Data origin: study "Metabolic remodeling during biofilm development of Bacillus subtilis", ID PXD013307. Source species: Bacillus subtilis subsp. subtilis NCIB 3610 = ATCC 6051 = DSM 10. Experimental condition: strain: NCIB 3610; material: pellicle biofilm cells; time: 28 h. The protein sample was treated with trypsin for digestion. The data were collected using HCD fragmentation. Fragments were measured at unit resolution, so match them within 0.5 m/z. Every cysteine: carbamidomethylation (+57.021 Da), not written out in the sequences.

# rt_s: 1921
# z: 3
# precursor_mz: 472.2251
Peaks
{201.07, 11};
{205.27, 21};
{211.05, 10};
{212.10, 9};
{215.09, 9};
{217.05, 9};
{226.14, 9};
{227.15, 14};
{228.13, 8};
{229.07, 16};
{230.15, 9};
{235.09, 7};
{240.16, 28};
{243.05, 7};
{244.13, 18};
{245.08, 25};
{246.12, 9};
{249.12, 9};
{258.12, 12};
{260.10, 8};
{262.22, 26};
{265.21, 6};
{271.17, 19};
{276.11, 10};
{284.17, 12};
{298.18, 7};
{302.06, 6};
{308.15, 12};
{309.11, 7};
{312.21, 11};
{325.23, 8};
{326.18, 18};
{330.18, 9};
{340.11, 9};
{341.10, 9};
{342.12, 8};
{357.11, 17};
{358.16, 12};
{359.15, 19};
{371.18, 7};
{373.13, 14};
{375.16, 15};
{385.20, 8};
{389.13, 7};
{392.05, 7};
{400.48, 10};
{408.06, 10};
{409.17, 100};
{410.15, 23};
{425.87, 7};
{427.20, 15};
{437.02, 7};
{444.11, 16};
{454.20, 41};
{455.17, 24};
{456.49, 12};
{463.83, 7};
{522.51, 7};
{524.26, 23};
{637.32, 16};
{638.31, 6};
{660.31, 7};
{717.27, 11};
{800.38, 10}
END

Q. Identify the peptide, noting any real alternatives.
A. EQIDEYLDPHR
Certainty: 99%

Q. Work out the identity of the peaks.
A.
312.21 y2
409.17 y3
205.27 y3++
524.26 y4
637.32 y5
800.38 y6
258.12 b2
371.18 b3
308.15 b5++
240.16 b2-H2O
410.15 y3 13C
638.31 y5 13C

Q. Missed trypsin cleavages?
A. Missed sites: 0.

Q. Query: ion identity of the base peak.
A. That's y3 at m/z 409.17, in other words the last 3 residues (PHR), charge 1+.